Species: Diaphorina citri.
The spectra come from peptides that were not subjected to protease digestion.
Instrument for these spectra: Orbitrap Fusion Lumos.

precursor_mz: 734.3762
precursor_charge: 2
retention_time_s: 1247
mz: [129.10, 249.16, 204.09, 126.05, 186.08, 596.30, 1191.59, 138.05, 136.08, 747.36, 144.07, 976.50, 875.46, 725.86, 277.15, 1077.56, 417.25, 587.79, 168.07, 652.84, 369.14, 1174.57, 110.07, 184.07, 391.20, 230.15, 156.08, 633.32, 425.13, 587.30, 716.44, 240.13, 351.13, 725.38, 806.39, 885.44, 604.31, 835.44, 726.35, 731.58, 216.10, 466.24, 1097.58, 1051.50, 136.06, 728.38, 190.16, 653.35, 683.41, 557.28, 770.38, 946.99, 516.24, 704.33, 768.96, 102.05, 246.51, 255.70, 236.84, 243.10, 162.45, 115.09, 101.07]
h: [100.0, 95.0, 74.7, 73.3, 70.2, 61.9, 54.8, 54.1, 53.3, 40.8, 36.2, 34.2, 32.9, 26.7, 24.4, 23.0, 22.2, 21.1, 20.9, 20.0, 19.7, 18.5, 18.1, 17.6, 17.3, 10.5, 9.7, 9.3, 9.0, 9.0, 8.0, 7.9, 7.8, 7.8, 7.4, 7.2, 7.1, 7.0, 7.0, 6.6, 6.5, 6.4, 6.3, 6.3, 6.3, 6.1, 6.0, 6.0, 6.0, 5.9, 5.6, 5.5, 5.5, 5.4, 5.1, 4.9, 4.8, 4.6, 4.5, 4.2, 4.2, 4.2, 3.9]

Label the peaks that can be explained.
- 102.05: imm(E)
- 136.08: imm(Y)
- 216.10: int NT
- 230.15: int TK
- 249.16: a2
- 277.15: b2
- 391.20: b3
- 417.25: y3
- 587.30: y10-H2O^2
- 587.79: y10-NH3^2
- 596.30: y10^2
- 604.31: b10^2
- 633.32: y5
- 652.84: y11^2
- 725.86: p-NH3^2
- 747.36: y6
- 835.44: b7
- 875.46: y7
- 976.50: y8
- 1051.50: b9
- 1077.56: y9
- 1174.57: y10-NH3
- 1191.59: y10

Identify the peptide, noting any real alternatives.
YINTTKNTDRIE - 0.99

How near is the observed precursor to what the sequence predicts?
Referenced to the computed m/z of 734.3755, the error is +0.9 ppm.